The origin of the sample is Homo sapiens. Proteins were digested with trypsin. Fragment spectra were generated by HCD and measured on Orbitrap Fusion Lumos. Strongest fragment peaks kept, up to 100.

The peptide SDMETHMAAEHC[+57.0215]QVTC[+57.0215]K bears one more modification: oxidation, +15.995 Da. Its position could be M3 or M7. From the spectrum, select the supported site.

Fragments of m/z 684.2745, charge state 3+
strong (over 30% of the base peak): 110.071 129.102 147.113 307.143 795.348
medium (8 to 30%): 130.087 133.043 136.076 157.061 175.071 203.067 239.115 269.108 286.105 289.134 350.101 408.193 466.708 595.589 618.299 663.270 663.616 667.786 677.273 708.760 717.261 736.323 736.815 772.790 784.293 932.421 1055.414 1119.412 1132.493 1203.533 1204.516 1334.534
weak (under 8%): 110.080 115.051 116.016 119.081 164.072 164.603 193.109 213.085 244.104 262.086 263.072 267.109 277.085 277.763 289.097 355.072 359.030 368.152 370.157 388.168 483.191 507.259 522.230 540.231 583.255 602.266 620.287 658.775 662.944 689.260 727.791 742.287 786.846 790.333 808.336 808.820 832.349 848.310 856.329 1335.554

Ion evidence (b3+ at 350.101, y11++ at 667.786 and y12++ at 736.323) fits M3, not M7. Localized to M3: SDM[+15.9949]ETHMAAEHC[+57.0215]QVTC[+57.0215]K.

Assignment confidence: confident, 99%
What each peak is:
147.113 y1+ +K
307.143 y2+ +C[+57.0215]
408.193 y3+ +T
507.259 y4+ +V
795.348 y6+ +C[+57.0215]Q
932.421 y7+ +H
466.708 y7++
1132.493 y9+ +AE
1203.533 y10+ +A
602.266 y10++
667.786 y11++ +M
736.323 y12++ +H
786.846 y13++ +T
203.067 b2+ +SD
350.101 b3+ +M[+15.9949]
717.261 b6+ +ETH
1119.412 b10+
708.760 b12++ +HC[+57.0215]
772.790 b13++ +Q
129.102 y1-H2O+
130.087 y1-NH3+
289.134 y2-H2O+
618.299 y5-NH3+
522.230 y8-H2O++
658.775 y11-H2O++
727.791 y12-NH3++
286.105 b3-CH4SO+
784.293 b7-CH4SO+
1055.414 b10-CH4SO+
175.071 a2+
689.260 a6+
662.944 prec-CH4SO+++
239.115 int TH
262.086 int TC[+57.0215]
263.072 int DM[+15.9949]
267.109 int EH
269.108 int HM
277.085 int M[+15.9949]E
289.097 int C[+57.0215]Q
370.157 int THM
388.168 int C[+57.0215]QV
110.071 imm(H)
133.043 imm(C(cam))